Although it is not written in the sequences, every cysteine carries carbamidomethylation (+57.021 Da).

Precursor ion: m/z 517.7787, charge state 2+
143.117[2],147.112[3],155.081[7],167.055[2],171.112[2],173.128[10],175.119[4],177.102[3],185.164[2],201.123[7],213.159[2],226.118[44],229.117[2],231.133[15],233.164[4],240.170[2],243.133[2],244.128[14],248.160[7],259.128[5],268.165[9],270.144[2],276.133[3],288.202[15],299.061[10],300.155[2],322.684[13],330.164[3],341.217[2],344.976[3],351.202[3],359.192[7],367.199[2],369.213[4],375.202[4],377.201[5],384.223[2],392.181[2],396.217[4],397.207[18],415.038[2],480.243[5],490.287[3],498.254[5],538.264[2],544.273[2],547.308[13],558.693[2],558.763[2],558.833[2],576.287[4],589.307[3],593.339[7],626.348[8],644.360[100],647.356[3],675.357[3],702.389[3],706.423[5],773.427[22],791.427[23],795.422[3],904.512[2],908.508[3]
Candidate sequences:
1. (+43.01)-SLFPGLETK, 99%
Molecular formula: C47H75N11O15; Monoisotopic mass: 1033.5444 Da; Precursor error: -1.5 ppm; Intensity explained: 64%; Bond coverage: 8 of 8; Taxon: Homo sapiens; Neutral mass: 1033.543 Da
Annotation: 143.117 [int GL-CO], 147.112 [y1], 155.081 [int PG], 171.112 [int GL], 226.118 [b2-H2O], 231.133 [y2-NH3], 243.133 [int LE], 244.128 [b2], 248.160 [y2], 268.165 [int PGL], 300.155 [int GLE], 322.684 [y6++], 359.192 [y3-H2O], 377.201 [y3], 396.217 [y7++], 397.207 [int PGLE], 490.287 [y4], 498.254 [int PGLET], 547.308 [y5], 626.348 [y6-H2O], 644.360 [y6], 791.427 [y7], 904.512 [y8]

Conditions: Sample origin: Homo sapiens. Digestion enzyme: trypsin. How were the ions fragmented? By HCD.